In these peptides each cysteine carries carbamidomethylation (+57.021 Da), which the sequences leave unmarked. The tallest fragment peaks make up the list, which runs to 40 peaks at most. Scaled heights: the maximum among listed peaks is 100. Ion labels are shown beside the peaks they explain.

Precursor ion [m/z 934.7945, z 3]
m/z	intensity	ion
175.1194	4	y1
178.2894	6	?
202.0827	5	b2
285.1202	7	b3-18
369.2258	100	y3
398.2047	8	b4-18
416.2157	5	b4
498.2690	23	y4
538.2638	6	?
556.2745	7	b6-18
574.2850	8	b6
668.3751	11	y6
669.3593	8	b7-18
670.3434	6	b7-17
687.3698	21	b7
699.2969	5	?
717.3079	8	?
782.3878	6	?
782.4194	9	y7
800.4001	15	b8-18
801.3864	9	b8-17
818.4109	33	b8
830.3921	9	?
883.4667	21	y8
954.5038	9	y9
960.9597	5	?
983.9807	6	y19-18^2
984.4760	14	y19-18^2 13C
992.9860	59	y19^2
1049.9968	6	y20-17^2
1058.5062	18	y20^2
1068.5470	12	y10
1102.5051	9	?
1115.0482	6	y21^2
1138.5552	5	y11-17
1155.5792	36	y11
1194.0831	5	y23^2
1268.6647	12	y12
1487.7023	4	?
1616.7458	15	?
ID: NSTLSALMPSETSSQISNATNGIEPPR
ID confidence: 0.99
Modified residues: none
Formula: C115H192N34O45S
Monoisotopic mass: 2801.3502 Da
Precursor error: +4.1 ppm
Cleavages seen: 15 of 26
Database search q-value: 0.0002
Protein match: Ribonucleoside-diphosphate reductase 1 subunit alpha (nrdA, P00452)
Organism: Escherichia coli
Measured neutral mass: 2801.362 Da
Residues whose order the peaks leave open: N1-S2, T3-L4, S5-A6, P9-Q15, G22-I23

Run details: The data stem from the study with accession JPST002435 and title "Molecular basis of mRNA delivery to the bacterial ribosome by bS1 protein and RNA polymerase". The sample was prepared from Escherichia coli. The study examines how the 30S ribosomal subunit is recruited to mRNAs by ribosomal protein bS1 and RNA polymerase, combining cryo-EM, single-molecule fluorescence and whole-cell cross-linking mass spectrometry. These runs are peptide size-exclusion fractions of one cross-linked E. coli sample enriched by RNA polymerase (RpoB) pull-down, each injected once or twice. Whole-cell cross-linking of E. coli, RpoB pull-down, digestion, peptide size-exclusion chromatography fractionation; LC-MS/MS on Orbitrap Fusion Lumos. Experimental condition: fraction: peptide SEC fraction 7. Proteolysis: trypsin. The peptide ions were fragmented by HCD; the mass spectrometer was Orbitrap Fusion Lumos.